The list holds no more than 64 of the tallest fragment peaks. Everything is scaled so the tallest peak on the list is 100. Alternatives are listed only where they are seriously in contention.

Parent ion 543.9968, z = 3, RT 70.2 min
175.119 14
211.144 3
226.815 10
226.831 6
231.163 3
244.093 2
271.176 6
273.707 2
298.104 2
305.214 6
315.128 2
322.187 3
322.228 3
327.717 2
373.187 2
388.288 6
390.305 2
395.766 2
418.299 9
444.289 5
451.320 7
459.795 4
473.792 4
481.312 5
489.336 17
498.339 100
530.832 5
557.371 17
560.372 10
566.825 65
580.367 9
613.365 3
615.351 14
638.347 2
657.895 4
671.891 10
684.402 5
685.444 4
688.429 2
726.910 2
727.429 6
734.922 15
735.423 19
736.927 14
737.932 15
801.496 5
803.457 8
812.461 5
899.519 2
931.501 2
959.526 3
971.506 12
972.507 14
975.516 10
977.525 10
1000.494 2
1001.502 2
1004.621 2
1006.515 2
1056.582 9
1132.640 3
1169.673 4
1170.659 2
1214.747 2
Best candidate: [TMTpro]-RLPFQADPILR, probability 99%
Chemical formula: C69[13C]7H125N19[15N]2O18 | Calculated monoisotopic mass: 1628.9687 Da | Bond coverage: 10 of 10 | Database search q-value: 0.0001 | Taxon: Bdellovibrio bacteriovorus | Measured neutral mass: 1628.969 Da
Identified fragments:
  498.339 y4
  566.825 b7^2+
  557.371 b2-NH3
  175.119 y1
  615.351 b8^2+
  671.891 b9^2+
  1056.582 y9
  305.214 intact tag
  271.176 y2-NH3
  481.312 y4-NH3
  684.402 y6
  801.496 b4-NH3
  812.461 y7
  473.792 b5^2+
  1169.673 y10
  959.526 y8
  231.163 b1^2+
  613.365 y5
  1132.640 b7
  211.144 internal-LP
  327.717 b3-NH3^2+
  373.187 internal-PFQ
  315.128 internal-QAD

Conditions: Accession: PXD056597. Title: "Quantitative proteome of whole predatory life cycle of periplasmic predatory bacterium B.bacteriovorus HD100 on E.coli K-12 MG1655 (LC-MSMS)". The sample under study is from Bdellovibrio bacteriovorus HD100. Proteins were cut into peptides with trypsin. Recorded on Orbitrap Fusion Lumos.